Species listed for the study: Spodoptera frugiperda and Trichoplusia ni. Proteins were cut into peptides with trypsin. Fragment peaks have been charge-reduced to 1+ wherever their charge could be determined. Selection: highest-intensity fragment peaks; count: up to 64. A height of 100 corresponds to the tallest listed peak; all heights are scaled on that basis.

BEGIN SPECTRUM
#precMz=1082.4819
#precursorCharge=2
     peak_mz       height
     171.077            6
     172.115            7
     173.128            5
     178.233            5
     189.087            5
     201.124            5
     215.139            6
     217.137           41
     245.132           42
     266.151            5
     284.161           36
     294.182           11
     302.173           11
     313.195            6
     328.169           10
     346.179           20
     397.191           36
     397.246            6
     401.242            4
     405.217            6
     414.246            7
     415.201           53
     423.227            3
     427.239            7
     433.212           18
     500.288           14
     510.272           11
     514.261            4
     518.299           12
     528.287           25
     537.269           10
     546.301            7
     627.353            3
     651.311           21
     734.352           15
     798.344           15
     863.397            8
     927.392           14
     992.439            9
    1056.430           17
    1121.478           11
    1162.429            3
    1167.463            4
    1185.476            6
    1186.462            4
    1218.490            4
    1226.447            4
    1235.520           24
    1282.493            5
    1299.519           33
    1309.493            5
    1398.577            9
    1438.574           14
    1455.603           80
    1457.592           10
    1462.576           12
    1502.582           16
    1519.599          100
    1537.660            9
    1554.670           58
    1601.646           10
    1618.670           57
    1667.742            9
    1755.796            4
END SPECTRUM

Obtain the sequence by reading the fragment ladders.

Charge 2+ and m/z 1082.4819 put the neutral mass of the precursor at 2162.949 Da.

y series, C-terminal residue first, counted from water plus a proton (19.018):
y2 294.182: +275.164 = a gap, perhaps F + K
y3 423.227: +129.045 = E
y4 537.269: +114.042 = N
y5 651.311: +114.042 = N
y6 798.344: +147.033 = M(+15.99)
y7 927.392: +129.048 = E
y8 1056.430: +129.038 = E
y9 1185.476: +129.046 = E
y10 1299.519: +114.043 = N
y11 1462.576: +163.057 = Y
y12 1519.599: +57.023 = G
y13 1618.670: +99.071 = V
Step from the final y ion to the whole peptide (MH+): 545.29 = an unresolved gap

Beginning at a proton (1.007), read the b ions from the N-terminus:
b2 245.132: +244.125 = a gap, perhaps F + P, or L/I + M
b3 346.179: +101.047 = T
b4 433.212: +87.033 = S
b5 546.301: +113.089 = L/I

So far the sequence reads [244.125 Da]TSLVGYNEEEM[Oxidation]NNE[275.164 Da], with masses in place of the unread parts. Leu and Ile weigh the same, so both are written L.

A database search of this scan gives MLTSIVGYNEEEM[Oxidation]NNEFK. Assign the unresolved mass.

Gap 244.125 -> ML (244.125)
Gap 275.164 -> FK (275.163)
Total: 2162.950 Da calculated, 2162.949 Da from the precursor.

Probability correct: 99%
Annotation: 171.077 [int. TS-H2O], 173.128 [int. SI-CO], 189.087 [int. TS], 201.124 [int. SI], 215.139 [int. LT], 217.137 [a2], 245.132 [b2], 284.161 [int. LTS-H2O], 294.182 [y2], 302.173 [int. LTS], 328.169 [b3-H2O], 346.179 [b3], 401.242 [int. TSIV], 405.217 [y3-H2O], 415.201 [b4-H2O], 423.227 [y3], 433.212 [b4], 518.299 [a5], 528.287 [b5-H2O], 537.269 [y4], 546.301 [b5], 627.353 [b6-H2O], 651.311 [y5], 734.352 [y6-CH4SO], 798.344 [y6], 863.397 [y7-CH4SO], 927.392 [y7], 992.439 [y8-CH4SO], 1056.430 [y8], 1121.478 [y9-CH4SO], 1167.463 [y9-H2O], 1185.476 [y9], 1235.520 [y10-CH4SO], 1282.493 [y10-NH3], 1299.519 [y10], 1398.577 [y11-CH4SO], 1455.603 [y12-CH4SO], 1462.576 [y11], 1502.582 [y12-NH3], 1519.599 [y12], 1554.670 [y13-CH4SO], 1601.646 [y13-NH3], 1618.670 [y13]